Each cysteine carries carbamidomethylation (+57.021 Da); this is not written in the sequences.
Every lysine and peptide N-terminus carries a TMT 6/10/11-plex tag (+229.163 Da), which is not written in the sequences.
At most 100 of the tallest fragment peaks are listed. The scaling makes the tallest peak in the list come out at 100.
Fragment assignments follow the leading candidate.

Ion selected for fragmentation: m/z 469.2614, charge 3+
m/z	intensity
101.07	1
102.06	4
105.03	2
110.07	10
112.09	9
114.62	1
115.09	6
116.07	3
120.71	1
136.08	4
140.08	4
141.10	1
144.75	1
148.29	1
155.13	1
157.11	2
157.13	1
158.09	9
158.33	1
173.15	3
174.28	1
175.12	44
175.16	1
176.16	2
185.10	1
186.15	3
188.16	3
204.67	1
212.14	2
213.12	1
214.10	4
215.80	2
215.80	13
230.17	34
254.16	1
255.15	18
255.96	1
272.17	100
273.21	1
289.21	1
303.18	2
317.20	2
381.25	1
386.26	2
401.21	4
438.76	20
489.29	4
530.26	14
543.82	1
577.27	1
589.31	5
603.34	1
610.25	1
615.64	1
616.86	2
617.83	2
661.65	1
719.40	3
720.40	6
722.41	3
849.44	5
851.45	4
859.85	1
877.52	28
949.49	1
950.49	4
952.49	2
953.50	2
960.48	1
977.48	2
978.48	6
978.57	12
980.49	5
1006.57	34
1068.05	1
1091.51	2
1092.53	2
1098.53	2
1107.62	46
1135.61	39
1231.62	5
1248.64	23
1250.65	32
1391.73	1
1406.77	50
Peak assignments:
ion	m/z
y1	175.12
y2	272.17
y3	401.21
y4	530.26
b1	317.20
b3(2+)	381.25
b4(2+)	438.76
y1-H2O	157.11
y1-NH3	158.09
y2-H2O	254.16
y2-NH3	255.15
a1	289.21
imm E	102.06
imm R-NH3	112.09
whole tag	230.17
Proposed peptide: SSKDEEPR 0.99
Elemental formula: C53[13C]8H102N14[15N]2O21
Source protein: Formin-binding protein 1-like (FNBP1L, Q5T0N5)
Organism: Homo sapiens
Neutral mass: 1404.762 Da
Order not shown by the fragments: S2-K3

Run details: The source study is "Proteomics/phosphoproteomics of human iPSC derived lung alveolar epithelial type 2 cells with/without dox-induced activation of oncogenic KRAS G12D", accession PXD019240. Sample organism: Homo sapiens. Sample details: strain: iPSC line with NKX2-1 GFP and SFTPC tdTomato reporters; material: iPSC-derived alveolar epithelial type 2 cells; genotype: doxycycline-inducible KRAS G12D in AAVS1; extract: whole proteome; tmt mix: doxycycline vs vehicle. Digestion was done with trypsin. The experiment used Q Exactive HF-X as its mass spectrometer. The peak lists were processed by MaxQuant, which moves fragments of known charge to their 1+ m/z.